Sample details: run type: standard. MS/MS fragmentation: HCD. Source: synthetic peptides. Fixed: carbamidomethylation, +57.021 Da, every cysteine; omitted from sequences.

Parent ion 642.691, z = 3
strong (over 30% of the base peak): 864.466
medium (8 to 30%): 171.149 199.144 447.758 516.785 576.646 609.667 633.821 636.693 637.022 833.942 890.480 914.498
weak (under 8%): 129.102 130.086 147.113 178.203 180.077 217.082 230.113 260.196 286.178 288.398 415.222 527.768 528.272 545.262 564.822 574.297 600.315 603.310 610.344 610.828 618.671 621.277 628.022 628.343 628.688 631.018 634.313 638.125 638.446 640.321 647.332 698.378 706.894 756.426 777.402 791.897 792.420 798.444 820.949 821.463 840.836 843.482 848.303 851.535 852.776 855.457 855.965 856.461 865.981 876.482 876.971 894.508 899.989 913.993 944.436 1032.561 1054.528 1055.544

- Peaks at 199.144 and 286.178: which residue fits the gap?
  Here the gap is 87.034, a match for serine (S) with its residue mass of 87.032.

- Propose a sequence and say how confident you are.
  VVSEVQRPHPFYNLLK
Assignment confidence: almost certain, 99%

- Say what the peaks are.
  y1-H2O (129.102) | y1-NH3 (130.086) | y1 (147.113) | a2 (171.149) | b2 (199.144) | int. SE (217.082) | y2 (260.196) | b3 (286.178) | b4 (415.222) | y7^2 (447.758) | b9^2 (516.785) | y9^2 (564.822) | y14^3 (576.646) | y15^3 (609.667) | prec-H2O^3 (636.693) | prec-NH3^3 (637.022) | y11-NH3^2 (698.378) | y11^2 (706.894) | y12^2 (756.426) | b13^2 (777.402) | b7 (798.444) | y13^2 (820.949) | b14^2 (833.942) | y14-H2O^2 (855.457) | y14-NH3^2 (855.965) | y14-NH3^2+i (856.461) | y14^2 (864.466) | b15^2 (890.480) | y7 (894.508) | y15^2 (913.993) | y15^2+i (914.498) | b9 (1032.561)